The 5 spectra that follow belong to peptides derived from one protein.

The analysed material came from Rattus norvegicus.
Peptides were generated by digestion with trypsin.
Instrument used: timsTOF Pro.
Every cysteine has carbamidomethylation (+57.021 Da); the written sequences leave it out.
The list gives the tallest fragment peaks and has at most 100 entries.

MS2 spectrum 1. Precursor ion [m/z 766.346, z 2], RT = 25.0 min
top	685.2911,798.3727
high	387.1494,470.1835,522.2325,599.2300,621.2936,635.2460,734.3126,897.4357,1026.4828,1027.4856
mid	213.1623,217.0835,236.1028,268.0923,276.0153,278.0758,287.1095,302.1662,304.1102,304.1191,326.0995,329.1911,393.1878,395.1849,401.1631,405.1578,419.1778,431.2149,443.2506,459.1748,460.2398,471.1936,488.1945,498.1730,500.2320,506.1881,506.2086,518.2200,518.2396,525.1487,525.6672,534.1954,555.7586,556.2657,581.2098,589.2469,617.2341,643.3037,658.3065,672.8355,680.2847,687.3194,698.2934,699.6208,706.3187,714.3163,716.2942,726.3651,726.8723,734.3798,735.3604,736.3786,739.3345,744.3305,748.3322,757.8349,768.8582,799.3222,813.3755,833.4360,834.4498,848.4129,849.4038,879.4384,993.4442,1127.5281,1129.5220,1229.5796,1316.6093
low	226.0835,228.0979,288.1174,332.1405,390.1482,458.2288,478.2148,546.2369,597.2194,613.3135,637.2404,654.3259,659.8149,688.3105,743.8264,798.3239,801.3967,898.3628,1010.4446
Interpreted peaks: y3 +AM[Oxidation]R (393.1878), y4 +E (522.2325), y5 +Y (685.2911), y6 +I (798.3727), y7 +V (897.4357), y8 +E (1026.4828), y9 +T (1127.5281), y11^2 +ST (658.3065), b3 +TDS (304.1102), b4 +T (405.1578), b5 +T (506.2086), b6 +E (635.2460), b7 +V (734.3126), y3-CH4SO (329.1911), y4-CH4SO (458.2288), y5-CH4SO (621.2936), y6-CH4SO (734.3798), y7-H2O (879.4384), y9-NH3^2 (555.7586), b4-H2O (387.1494), b5-H2O (488.1945), b6-H2O (617.2341), a7 (706.3187), parent-NH3^2 (757.8349), int TTE (332.1405), y8 13C (1027.4856)
Proposed peptide: TDSTTEVIYEAM[Oxidation]R
Conf.: almost certain

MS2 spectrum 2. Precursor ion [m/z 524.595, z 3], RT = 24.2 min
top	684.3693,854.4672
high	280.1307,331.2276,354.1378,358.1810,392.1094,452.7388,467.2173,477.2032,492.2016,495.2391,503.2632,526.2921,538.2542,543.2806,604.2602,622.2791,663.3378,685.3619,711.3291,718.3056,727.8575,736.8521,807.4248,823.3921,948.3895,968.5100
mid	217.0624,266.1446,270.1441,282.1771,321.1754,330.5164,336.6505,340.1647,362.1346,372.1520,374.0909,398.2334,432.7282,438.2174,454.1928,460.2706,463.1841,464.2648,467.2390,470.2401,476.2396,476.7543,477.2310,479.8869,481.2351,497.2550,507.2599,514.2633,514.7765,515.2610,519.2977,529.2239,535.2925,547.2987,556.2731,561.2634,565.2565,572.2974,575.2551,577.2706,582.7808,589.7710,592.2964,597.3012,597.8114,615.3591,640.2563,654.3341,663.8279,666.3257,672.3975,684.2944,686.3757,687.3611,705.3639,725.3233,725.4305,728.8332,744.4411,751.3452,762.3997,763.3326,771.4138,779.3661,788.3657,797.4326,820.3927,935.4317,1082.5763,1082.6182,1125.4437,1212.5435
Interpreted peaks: y3 +LAK (331.2276), y4 +E (460.2706), y5 +S (547.2987), y6 +H (684.3693), y7 +L (797.4326), y8 +G (854.4672), y9 +N (968.5100), y12^2 +DEL (663.3378), y13^2 +M[Oxidation] (736.8521), b3 +VM[Oxidation]D (362.1346), b5 +EL (604.2602), b6 +N (718.3056), y9-NH3^2 (476.2396), y11-NH3^2 (597.3012), y12-H2O^2 (654.3341), y13-H2O^2 (727.8575), b7-CH4SO (711.3291), parent-CH4SO^3 (503.2632), int HSE (354.1378), int M[Oxidation]DE (392.1094)
Proposed peptide: VM[Oxidation]DELNGLHSELAK
Conf.: almost certain

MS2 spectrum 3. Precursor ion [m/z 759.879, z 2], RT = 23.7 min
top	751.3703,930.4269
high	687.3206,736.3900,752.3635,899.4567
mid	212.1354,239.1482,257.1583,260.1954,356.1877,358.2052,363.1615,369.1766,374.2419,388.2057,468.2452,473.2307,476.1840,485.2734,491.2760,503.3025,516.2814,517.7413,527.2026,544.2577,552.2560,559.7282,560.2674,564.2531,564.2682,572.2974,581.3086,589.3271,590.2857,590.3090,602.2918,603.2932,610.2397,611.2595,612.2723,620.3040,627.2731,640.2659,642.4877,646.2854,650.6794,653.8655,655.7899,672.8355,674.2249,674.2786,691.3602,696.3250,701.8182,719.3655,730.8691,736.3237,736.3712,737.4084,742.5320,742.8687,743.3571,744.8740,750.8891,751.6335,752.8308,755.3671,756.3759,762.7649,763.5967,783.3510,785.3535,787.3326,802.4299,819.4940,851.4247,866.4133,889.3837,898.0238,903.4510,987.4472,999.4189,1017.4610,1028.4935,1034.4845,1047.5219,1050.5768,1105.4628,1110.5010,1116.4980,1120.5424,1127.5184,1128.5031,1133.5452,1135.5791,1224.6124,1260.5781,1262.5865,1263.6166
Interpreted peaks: y2 +IK (260.1954), y3 +N (374.2419), y5 +SQ (589.3271), y6 +F (736.3900), y7 +Y (899.4567), y9 +SF (1133.5452), y10 +E (1262.5865), b2 +KQ (257.1583), b4 +ES (473.2307), b5 +F (620.3040), b6 +Y (783.3510), b7 +F (930.4269), b8 +S (1017.4610), y4-NH3 (485.2734), y5-NH3 (572.2974), y6-NH3 (719.3655), y11-NH3^2 (687.3206), b2-H2O (239.1482), b3-NH3 (369.1766), b5-H2O (602.2918), b9-H2O (1127.5184), b9-NH3 (1128.5031), b9-H2O^2 (564.2531), a3 (358.2052), a6 (755.3671), parent-NH3^2 (751.3703), int QNI (356.1877), int FSQ (363.1615)
Proposed peptide: KQESFYFSQNIK
Conf.: almost certain

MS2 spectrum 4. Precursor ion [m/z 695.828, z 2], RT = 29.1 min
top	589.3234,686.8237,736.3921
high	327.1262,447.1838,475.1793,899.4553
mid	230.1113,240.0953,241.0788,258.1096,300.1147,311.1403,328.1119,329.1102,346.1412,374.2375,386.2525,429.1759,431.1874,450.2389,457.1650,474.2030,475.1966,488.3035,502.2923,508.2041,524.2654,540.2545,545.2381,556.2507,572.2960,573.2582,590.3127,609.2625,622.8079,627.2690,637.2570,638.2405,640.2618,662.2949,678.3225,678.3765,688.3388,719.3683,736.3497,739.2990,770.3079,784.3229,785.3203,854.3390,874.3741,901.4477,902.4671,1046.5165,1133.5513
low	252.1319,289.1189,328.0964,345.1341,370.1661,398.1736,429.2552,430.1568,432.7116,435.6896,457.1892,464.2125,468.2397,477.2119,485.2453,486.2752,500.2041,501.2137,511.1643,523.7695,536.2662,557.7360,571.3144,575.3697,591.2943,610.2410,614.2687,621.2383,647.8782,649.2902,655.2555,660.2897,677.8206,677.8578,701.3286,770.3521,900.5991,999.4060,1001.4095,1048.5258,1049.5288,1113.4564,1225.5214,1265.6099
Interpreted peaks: y3 +NIK (374.2375), y4 +Q (502.2923), y5 +S (589.3234), y6 +F (736.3921), y7 +Y (899.4553), y7^2 (450.2389), y8 +F (1046.5165), y8^2 (523.7695), y9 +S (1133.5513), b2 +QE (258.1096), b3 +S (345.1341), b5 +FY (655.2555), y5-H2O (571.3144), y5-NH3 (572.2960), y6-NH3 (719.3683), y10-H2O^2 (622.8079), b2-H2O (240.0953), b2-NH3 (241.0788), b3-H2O (327.1262), b3-NH3 (328.1119), b4-H2O (474.2030), b4-NH3 (475.1793), b5-H2O (637.2570), b5-NH3 (638.2405), b6-H2O (784.3229), b6-NH3 (785.3203), b8-H2O (999.4060), b9-H2O (1113.4564), a2 (230.1113), a5 (627.2690), parent-H2O^2 (686.8237), int SFYF (545.2381)
Proposed peptide: QESFYFSQNIK
Conf.: almost certain

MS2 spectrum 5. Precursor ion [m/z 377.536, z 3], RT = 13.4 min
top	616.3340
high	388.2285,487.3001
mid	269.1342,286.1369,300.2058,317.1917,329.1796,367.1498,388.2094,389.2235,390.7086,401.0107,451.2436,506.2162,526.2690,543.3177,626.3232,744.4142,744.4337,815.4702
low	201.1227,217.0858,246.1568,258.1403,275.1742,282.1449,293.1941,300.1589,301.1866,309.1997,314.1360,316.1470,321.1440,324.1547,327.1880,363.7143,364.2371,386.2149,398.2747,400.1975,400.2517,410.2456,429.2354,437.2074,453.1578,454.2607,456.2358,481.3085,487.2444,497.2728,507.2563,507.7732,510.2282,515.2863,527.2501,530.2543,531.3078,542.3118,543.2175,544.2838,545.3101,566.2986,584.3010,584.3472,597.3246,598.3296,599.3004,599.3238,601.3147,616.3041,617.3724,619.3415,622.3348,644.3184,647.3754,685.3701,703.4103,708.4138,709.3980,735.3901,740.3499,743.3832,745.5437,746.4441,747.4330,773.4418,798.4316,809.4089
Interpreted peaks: y2 +AR (246.1568), y3 +A (317.1917), y4 +A (388.2285), y5 +V (487.3001), y6 +E (616.3340), y7 +K (744.4337), y8 +A (815.4702), b2 +TD (217.0858), b3 +V (316.1470), b5 +AK (515.2863), b5^2 (258.1403), b6 +E (644.3184), b7 +V (743.3832), y6-H2O (598.3296), y6-NH3 (599.3238), y6-NH3^2 (300.1589), y7-H2O^2 (363.7143), y8-NH3 (798.4316), b5-H2O (497.2728), b6-H2O (626.3232), int DVA (286.1369), int AKE (329.1796)
Proposed peptide: TDVAKEVAAAR
Conf.: highly likely

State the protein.
DCC-interacting protein 13-beta (Appl2, B4F779).

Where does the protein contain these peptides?
VMDELNGLHSELAK (92-105), TDVAKEVAAAR (161-171), KQESFYFSQNIK (407-418), QESFYFSQNIK (408-418), TDSTTEVIYEAMR (504-516).

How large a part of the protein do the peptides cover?
Covered: 50 of 662 residues = 8%.